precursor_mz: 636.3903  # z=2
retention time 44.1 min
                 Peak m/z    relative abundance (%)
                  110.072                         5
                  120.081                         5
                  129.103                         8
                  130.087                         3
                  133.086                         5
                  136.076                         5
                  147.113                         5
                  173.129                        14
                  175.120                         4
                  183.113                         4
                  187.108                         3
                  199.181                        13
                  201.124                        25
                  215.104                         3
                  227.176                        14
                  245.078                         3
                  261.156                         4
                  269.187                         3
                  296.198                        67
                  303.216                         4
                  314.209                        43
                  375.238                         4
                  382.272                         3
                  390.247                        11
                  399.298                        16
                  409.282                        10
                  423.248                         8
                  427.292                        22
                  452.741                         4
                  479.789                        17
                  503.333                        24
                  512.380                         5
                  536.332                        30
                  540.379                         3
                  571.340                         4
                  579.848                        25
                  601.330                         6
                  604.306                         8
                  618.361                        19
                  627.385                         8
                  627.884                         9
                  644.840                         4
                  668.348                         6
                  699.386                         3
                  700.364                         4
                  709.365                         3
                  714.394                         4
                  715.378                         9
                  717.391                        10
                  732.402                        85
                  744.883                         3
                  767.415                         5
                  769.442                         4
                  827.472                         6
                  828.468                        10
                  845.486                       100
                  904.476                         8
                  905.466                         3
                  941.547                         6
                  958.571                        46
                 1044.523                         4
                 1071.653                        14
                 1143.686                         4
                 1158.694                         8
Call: LSLLLNDISRK
Confidence in the match: 99%
Chemical formula: C56H102N16O17; Calculated mass: 1270.7609 Da; Precursor error: +4.1 ppm; Intensity explained: 86%; Source protein: Pachytene checkpoint protein 2 homolog (TRIP13, Q15645); Residues: 369-379; Protein's organism: Homo sapiens; Observed mass: 1270.766 Da; Order taken from the database: none
Explained peaks:
* 129.103 = y1-H2O
* 130.087 = y1-NH3
* 147.113 = y1
* 173.129 = a2
* 183.113 = b2-H2O
* 199.181 = internal-LL-CO
* 201.124 = b2
* 227.176 = internal-LL
* 296.198 = b3-H2O
* 303.216 = y2
* 314.209 = b3
* 390.247 = y3
* 399.298 = a4
* 409.282 = b4-H2O
* 423.248 = y7^2+
* 427.292 = b4
* 479.789 = y8^2+
* 503.333 = y4
* 512.380 = a5
* 536.332 = y9^2+
* 540.379 = b5
* 571.340 = y10-NH3^2+
* 579.848 = y10^2+
* 601.330 = y5-NH3
* 618.361 = y5
* 627.385 = parent-H2O^2+
* 627.884 = parent-H2O^2+ isotope
* 714.394 = y6-H2O
* 715.378 = y6-NH3
* 732.402 = y6
* 769.442 = b7
* 827.472 = y7-H2O
* 828.468 = y7-NH3
* 845.486 = y7
* 941.547 = y8-NH3
* 958.571 = y8
* 1071.653 = y9
* 1158.694 = y10

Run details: Species: Homo sapiens. Digestion: trypsin. Fragmentation = HCD.